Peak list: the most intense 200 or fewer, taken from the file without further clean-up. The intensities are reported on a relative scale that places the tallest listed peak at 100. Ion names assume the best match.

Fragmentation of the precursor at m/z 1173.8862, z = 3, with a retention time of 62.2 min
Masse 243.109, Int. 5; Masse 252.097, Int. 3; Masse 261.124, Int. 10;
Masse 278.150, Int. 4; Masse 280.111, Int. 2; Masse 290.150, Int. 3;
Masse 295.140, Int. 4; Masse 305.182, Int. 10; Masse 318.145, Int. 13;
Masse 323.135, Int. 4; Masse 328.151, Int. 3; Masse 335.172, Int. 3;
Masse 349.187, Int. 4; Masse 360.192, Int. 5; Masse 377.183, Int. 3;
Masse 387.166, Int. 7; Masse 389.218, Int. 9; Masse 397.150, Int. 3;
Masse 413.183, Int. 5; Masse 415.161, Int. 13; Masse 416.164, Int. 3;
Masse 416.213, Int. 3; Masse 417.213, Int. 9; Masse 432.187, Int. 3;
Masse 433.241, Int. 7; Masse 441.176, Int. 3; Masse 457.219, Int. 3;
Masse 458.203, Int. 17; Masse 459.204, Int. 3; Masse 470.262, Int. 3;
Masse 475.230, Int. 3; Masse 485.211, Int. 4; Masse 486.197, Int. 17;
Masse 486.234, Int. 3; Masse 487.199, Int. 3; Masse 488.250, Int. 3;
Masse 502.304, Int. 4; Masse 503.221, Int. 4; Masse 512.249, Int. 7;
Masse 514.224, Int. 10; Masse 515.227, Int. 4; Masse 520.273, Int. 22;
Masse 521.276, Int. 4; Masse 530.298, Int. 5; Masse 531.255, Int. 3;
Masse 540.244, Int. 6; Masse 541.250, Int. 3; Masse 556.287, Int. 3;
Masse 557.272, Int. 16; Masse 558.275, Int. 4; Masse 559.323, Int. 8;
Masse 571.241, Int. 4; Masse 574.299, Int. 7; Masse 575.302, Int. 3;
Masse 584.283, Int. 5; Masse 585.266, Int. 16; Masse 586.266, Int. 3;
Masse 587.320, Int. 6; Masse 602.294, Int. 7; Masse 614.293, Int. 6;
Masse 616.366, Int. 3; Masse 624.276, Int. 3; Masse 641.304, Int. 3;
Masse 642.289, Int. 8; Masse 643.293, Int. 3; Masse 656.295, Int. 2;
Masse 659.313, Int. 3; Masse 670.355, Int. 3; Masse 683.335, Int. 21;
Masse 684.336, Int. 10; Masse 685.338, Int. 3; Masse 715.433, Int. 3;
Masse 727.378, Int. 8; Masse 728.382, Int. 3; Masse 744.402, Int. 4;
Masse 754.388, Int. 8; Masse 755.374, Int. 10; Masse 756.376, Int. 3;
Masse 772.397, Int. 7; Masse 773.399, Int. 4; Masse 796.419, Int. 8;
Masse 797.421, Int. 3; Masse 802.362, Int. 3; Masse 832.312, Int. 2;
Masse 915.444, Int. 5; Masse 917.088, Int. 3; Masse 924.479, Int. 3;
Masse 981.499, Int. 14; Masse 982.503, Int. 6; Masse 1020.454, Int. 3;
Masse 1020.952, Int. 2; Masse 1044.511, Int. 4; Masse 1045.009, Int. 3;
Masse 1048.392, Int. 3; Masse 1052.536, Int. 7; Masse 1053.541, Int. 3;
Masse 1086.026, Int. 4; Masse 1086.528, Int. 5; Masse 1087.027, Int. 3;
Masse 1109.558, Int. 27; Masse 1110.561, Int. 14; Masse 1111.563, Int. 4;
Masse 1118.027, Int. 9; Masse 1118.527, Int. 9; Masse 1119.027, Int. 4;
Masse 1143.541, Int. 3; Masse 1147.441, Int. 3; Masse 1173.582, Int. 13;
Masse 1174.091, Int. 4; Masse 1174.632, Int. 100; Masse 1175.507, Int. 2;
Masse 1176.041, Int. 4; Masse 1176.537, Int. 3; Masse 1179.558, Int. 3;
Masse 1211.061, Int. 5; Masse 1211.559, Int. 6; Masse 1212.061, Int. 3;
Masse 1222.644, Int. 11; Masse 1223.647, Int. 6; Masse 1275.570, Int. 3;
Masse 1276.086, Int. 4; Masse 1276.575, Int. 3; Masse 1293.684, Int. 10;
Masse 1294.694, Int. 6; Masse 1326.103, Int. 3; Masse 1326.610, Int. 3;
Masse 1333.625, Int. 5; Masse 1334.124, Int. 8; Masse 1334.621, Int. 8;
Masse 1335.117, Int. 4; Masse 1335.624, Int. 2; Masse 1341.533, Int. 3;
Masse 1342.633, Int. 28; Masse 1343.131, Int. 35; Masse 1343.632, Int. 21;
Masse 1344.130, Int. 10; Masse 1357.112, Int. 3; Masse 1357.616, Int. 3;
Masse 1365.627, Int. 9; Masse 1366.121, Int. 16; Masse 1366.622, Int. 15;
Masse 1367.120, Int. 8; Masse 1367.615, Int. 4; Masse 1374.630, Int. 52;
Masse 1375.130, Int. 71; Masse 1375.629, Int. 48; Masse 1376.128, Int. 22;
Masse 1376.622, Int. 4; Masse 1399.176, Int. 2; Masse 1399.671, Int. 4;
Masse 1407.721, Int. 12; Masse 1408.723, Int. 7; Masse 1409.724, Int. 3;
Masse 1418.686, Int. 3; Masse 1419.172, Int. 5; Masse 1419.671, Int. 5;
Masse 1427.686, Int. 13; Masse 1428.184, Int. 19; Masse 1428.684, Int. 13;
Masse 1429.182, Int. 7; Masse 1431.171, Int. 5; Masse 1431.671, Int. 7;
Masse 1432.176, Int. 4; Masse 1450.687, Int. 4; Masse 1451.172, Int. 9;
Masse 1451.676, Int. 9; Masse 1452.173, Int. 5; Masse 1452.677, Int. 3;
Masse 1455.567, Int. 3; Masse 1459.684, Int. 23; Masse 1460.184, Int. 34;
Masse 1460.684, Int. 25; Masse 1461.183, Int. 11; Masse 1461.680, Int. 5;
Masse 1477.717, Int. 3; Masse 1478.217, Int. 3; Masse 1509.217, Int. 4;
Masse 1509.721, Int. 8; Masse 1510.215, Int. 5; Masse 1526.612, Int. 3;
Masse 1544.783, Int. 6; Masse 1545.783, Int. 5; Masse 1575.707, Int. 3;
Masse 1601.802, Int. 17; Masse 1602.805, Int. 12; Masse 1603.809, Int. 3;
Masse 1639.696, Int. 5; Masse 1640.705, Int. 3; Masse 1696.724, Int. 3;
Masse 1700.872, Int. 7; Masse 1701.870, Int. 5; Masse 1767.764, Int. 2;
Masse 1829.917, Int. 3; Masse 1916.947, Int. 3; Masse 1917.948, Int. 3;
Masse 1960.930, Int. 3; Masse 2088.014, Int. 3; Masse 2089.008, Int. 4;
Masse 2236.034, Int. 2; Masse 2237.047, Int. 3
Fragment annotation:
243.11  b3
261.12  internal-PY
305.18  y3
318.15  internal-GPY
323.14  b4-NH3
328.15  internal-PTE
360.19  internal-PYV
416.21  y4-NH3
417.21  internal-GPYV
432.19  internal-NGPY
433.24  y4
475.23  a5
485.21  b5-H2O
486.20  b5-NH3
487.20  b5-NH3 M+1
503.22  b5
520.27  y5
521.28  y5 M+1
530.30  internal-PYVGL
574.30  a6
575.30  a6 M+1
584.28  b6-H2O
585.27  b6-NH3
586.27  b6-NH3 M+1
602.29  b6
641.30  b7-H2O
642.29  b7-NH3
643.29  b7-NH3 M+1
659.31  b7
683.34  y6
684.34  y6 M+1
685.34  y6 M+2
744.40  a8
754.39  b8-H2O
755.37  b8-NH3
756.38  b8-NH3 M+1
772.40  b8
773.40  b8 M+1
796.42  y7
797.42  y7 M+1
924.48  y8
981.50  y9
982.50  y9 M+1
1044.51  y21++
1045.01  y21++ M+1
1052.54  y10
1053.54  y10 M+1
1086.03  y22-CH4SO++
1086.53  y22-CH4SO++ M+1
1087.03  y22-CH4SO++ M+2
1109.56  y11
1110.56  y11 M+1
1111.56  y11 M+2
1118.03  y22++
1118.53  y22++ M+1
1119.03  y22++ M+2
1211.06  y24++
1211.56  y24++ M+1
1212.06  y24++ M+2
1222.64  y12
1223.65  y12 M+1
1275.57  y25++
1293.68  y13
1294.69  y13 M+1
1326.10  y26++
1326.61  y26++ M+1
1342.63  y27-CH4SO++
1343.13  y27-CH4SO++ M+1
1343.63  y27-CH4SO++ M+2
1344.13  y27-CH4SO++ M+3
1365.63  y27-H2O++
1366.12  y27-NH3++
1366.62  y27-NH3++ M+1
1367.12  y27-NH3++ M+2
1367.62  y27-NH3++ M+3
1374.63  y27++
1375.13  y27++ M+1
1375.63  y27++ M+2
1376.13  y27++ M+3
1399.18  y28-CH4SO++
1399.67  y28-CH4SO++ M+1
1407.72  y14
1408.72  y14 M+1
1409.72  y14 M+2
1427.69  y29-CH4SO++
1428.18  y29-CH4SO++ M+1
1428.68  y29-CH4SO++ M+2
1429.18  y29-CH4SO++ M+3
1431.17  y28++
1431.67  y28++ M+1
1432.18  y28++ M+2
1450.69  y29-H2O++
1451.17  y29-NH3++
1451.68  y29-NH3++ M+1
1452.17  y29-NH3++ M+2
1452.68  y29-NH3++ M+3
1459.68  y29++
1460.18  y29++ M+1
1460.68  y29++ M+2
1461.18  y29++ M+3
1509.22  y30++
1509.72  y30++ M+1
1510.22  y30++ M+2
1544.78  y15
1545.78  y15 M+1
1601.80  y16
1602.81  y16 M+1
1603.81  y16 M+2
1700.87  y17
1701.87  y17 M+1
1829.92  y18
1916.95  y19
1917.95  y19 M+1
2088.01  y21
2089.01  y21 M+1
Peptide candidates:
#1 ANGPYVGLPTEADM[Oxidation]GNSEVGHNALGAGQIYSQGTK: confident
Elemental formula: C149H231N43O54S
Calculated monoisotopic mass: 3518.6372 Da
Error: -0.1 ppm
Cleavages seen: 27 of 34
Order taken from the database: A1-G3, P4-Y5, A12-D13, G15-N16, G33-K35

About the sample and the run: Sampled organism(s): Entamoeba histolytica HM-1:IMSS. The study asks which proteins bind the Rho small GTPase EhRacM, a negative regulator of macropinocytosis in Entamoeba histolytica. HA-tagged EhRacM and an empty HA vector (mock) were expressed in trophozoites, crosslinked, and immunoprecipitated with anti-HA. Three independent co-IP pairs were analysed by shotgun proteomics. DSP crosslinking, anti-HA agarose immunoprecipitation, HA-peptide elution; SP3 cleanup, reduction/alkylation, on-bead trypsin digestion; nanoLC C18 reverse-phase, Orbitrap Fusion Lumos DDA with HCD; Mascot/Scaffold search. Digestion: trypsin. Acquisition instrument: Orbitrap Fusion Lumos.